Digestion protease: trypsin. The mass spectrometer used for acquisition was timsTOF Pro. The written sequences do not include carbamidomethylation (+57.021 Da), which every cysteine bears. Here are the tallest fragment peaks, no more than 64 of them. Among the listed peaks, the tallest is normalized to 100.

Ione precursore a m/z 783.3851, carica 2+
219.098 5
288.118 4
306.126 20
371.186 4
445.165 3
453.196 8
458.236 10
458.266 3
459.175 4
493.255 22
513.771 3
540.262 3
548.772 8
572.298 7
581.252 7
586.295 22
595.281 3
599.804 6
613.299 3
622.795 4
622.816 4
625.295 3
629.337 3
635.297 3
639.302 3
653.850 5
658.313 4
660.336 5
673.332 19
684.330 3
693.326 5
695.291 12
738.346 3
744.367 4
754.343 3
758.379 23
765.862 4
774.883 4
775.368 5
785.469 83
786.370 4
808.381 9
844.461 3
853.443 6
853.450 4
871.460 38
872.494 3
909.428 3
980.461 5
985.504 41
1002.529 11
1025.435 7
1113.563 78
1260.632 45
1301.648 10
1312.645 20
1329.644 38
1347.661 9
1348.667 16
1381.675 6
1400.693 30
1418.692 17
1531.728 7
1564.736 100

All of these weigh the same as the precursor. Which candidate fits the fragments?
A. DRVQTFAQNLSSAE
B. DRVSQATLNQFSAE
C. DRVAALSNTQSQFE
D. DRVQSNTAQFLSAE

Candidate B. Matching the b and y ions to the spectrum gives 5 for A, 18 for B, 2 for C and 7 for D.

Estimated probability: 99%
Assignments: 219.098 = y2 | 288.118 = y3-H2O | 306.126 = y3 | 371.186 = b7-NH3^2 | 453.196 = y4 | 458.236 = b4 | 493.255 = b9^2 | 548.772 = b10-NH3^2 | 581.252 = y5 | 586.295 = b5 | 695.291 = y6 | 758.379 = b7 | 808.381 = y7 | 853.450 = b8-H2O | 871.460 = b8 | 909.428 = y8 | 980.461 = y9 | 985.504 = b9 | 1113.563 = b10 | 1260.632 = b11 | 1329.644 = b12-H2O | 1347.661 = b12 | 1400.693 = b13-H2O | 1418.692 = b13